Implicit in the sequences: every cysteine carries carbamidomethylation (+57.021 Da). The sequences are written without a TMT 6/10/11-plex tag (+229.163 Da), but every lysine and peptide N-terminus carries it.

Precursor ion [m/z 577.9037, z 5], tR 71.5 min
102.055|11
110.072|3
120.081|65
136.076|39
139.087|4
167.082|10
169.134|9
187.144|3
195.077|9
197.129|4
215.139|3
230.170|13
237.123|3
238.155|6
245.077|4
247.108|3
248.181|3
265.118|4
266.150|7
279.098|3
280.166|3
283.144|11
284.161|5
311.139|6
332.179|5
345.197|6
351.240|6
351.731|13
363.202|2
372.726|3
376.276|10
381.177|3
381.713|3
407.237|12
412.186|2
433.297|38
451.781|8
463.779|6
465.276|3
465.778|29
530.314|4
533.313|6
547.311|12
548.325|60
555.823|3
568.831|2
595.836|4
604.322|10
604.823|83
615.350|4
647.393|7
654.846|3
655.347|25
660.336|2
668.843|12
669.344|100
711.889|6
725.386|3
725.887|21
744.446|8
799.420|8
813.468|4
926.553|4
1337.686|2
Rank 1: DKPMYDEIFYTLS(ph)PVDGK (99%)
Formula: C121[13C]12H205N23[15N]3O40PS
Precursor error: +8.4 ppm
Intensity explained: 81%
Bond coverage: 13 of 17
Protein: EH domain-containing protein 3 (Ehd3, Q9QXY6)
Location: 444-461
Organism: Mus musculus
Measured neutral mass: 2884.482 Da
Fragment annotation:
102.055|11 "imm E"
110.072|3 "?"
120.081|65 "imm F"
136.076|39 "imm Y"
139.087|4 "?"
167.082|10 "?"
169.134|9 "PV-CO internal"
187.144|3 "TL-CO internal"
195.077|9 "?"
197.129|4 "PV internal"
215.139|3 "TL internal"
230.170|13 "cleaved tag"
237.123|3 "YT-CO internal"
238.155|6 "?"
245.077|4 "DE internal"
247.108|3 "YT-H2O internal"
248.181|3 "?"
265.118|4 "YT internal"
266.150|7 "y3-NH3 2+"
279.098|3 "YD internal"
280.166|3 "?"
283.144|11 "FY-CO internal"
284.161|5 "?"
311.139|6 "FY internal"
332.179|5 "?"
345.197|6 "b1"
351.240|6 "?"
351.731|13 "b2 2+"
363.202|2 "?"
372.726|3 "y5 2+"
376.276|10 "y1"
381.177|3 "?"
381.713|3 "?"
407.237|12 "y6-H3PO4 2+"
412.186|2 "FYT internal"
433.297|38 "y2"
451.781|8 "?"
463.779|6 "y7-H3PO4 2+"
465.276|3 "?"
465.778|29 "b4 2+"
530.314|4 "y3-H2O"
533.313|6 "?"
547.311|12 "b5 2+"
548.325|60 "y3"
555.823|3 "?"
568.831|2 "?"
595.836|4 "y9-H3PO4 2+"
604.322|10 "?"
604.823|83 "b6 2+"
615.350|4 "?"
647.393|7 "y4"
654.846|3 "?"
655.347|25 "?"
660.336|2 "b7-H2O 2+"
668.843|12 "?"
669.344|100 "b7 2+"
711.889|6 "?"
725.386|3 "?"
725.887|21 "b8 2+"
744.446|8 "y5"
799.420|8 "b9 2+"
813.468|4 "y6-H3PO4"
926.553|4 "y7-H3PO4"
1337.686|2 "b7"

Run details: Organism of origin: Mus musculus. Sample conditions: method: TMT labelled, phosphopeptide enrichment, LC-MS/MS. Proteolysis: trypsin. Frag. method: HCD.